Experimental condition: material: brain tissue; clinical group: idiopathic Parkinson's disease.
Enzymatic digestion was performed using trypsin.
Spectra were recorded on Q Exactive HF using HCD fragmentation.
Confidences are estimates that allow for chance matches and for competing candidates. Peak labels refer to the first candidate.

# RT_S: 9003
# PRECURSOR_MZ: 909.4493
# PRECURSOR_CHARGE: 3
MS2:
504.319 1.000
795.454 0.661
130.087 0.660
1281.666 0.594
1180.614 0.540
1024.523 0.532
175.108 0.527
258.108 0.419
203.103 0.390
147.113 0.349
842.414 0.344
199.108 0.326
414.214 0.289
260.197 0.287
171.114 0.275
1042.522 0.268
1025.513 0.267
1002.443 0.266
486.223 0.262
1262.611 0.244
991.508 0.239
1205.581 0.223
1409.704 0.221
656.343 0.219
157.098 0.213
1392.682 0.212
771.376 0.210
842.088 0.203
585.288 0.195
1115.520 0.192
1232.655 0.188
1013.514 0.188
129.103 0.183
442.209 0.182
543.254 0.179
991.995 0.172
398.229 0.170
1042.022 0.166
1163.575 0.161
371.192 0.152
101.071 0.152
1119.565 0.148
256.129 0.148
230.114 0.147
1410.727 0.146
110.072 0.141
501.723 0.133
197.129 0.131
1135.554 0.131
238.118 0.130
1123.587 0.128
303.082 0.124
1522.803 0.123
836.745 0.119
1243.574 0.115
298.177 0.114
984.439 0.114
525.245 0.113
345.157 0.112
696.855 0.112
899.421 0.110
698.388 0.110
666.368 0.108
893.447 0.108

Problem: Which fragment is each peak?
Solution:
- 101.071: immonium Q
- 110.072: immonium H
- 129.103: y1-H2O
- 130.087: y1-NH3
- 147.113: y1
- 157.098: internal GV
- 171.114: internal TP-CO
- 175.108: a2
- 199.108: internal TP
- 203.103: b2
- 230.114: internal QT
- 238.118: internal PTG-H2O
- 256.129: internal PTG
- 260.197: y2
- 345.157: internal TGW
- 398.229: y7++
- 442.209: internal PTGW
- 504.319: y4
- 543.254: internal PTGWT
- 656.343: internal PTGWTL
- 696.855: y13-NH3++
- 698.388: y6
- 795.454: y7
- 842.088: y23+++
- 991.508: y18++
- 1024.523: y9
- 1042.022: y19++
- 1042.522: y19++ M+1
- 1123.587: y10
- 1163.575: y21++
- 1180.614: y11
- 1205.581: y22-NH3++
- 1262.611: y23++
- 1281.666: y12
- 1392.682: y13-NH3
- 1409.704: y13
- 1522.803: y14

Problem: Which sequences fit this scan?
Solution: TTPTGWTLDQCIQTGVDNPGHPFIK, confident